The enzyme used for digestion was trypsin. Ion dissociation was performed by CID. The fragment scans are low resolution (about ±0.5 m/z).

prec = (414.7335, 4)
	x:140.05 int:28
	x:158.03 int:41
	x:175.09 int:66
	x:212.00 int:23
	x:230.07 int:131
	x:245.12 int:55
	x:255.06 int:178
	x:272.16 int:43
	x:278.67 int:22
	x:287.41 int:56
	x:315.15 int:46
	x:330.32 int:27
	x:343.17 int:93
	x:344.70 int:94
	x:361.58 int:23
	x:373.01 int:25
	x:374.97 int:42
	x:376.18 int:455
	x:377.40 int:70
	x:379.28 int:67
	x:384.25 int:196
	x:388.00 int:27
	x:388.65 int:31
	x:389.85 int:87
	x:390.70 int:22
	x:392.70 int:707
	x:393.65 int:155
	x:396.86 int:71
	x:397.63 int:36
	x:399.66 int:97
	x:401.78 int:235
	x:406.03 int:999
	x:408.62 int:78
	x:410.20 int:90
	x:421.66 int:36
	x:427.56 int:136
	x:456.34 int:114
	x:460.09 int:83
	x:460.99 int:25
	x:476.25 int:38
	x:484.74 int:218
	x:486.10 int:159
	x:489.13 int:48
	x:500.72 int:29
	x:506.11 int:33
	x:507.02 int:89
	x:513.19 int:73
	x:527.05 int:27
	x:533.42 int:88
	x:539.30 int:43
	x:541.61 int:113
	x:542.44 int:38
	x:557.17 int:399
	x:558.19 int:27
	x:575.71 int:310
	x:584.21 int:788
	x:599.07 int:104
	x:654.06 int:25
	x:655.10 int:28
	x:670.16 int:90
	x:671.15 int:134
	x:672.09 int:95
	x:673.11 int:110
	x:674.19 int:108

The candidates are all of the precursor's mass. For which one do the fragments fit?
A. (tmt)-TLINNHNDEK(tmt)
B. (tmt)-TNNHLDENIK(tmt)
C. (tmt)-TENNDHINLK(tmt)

Choice C ((tmt)-TENNDHINLK(tmt)). Totals of matched b and y ions: 3 for A, 5 for B and 12 for C.

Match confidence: very likely
Interpreted peaks: y1 at 376.18, y8+++ at 399.66, y5++ at 427.56, b2 at 460.09, b2 M+1 at 460.99, y6++ at 484.74, b8++ at 584.21, y8++ at 599.07